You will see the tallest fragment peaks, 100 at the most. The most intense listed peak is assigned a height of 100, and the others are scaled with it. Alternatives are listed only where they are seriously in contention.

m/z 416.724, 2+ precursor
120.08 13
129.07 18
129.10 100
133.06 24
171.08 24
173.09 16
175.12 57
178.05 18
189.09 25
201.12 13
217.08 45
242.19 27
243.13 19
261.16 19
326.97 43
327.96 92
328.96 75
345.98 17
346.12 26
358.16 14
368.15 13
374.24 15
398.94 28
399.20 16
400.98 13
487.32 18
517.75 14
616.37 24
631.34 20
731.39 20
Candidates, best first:
#1 TDELLKN 99%
Formula: C35H61N9O14; Monoisotopic mass: 831.4338 Da; Explained intensity: 27%; Cleavages seen: 6 of 6; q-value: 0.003
Marked peaks:
133.06	y1
261.16	y2
374.24	y3
487.32	y4
616.37	y5
731.39	y6
217.08	b2
346.12	b3
189.09	a2
358.16	internal DEL

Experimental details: The sample: material: biological traces on historical clothing; extract: SDS-PAGE single band, trypsin digest. Proteins were subjected to digestion with trypsin. The peptides were measured on Orbitrap Astral.